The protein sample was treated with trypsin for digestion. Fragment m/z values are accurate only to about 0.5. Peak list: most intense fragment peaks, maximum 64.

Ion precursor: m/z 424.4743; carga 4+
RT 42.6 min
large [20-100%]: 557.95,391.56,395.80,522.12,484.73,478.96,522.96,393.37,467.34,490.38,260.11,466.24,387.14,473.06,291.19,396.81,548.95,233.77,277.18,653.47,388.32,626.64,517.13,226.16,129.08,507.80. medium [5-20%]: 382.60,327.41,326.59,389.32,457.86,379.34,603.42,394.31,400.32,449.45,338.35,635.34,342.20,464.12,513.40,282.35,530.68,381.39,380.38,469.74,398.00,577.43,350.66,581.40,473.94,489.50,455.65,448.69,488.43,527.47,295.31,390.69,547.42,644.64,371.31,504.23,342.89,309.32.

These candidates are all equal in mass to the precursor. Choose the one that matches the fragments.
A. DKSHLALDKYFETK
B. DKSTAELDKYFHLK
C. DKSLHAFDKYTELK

Option C.

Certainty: almost certain, 99%
Labelled peaks: 260.11 y2; 490.38 y4; 653.47 y5; 557.95 y9++; 626.64 y10++; 484.73 y12+++; 581.40 b5; 291.19 b5++; 400.32 b7++; 457.86 b8++; 603.42 b10++; 226.16 b2-H2O; 391.56 y6++ or b7-H2O++; 522.12 b9++ or y8++; 635.34 b6-NH3 or y5-H2O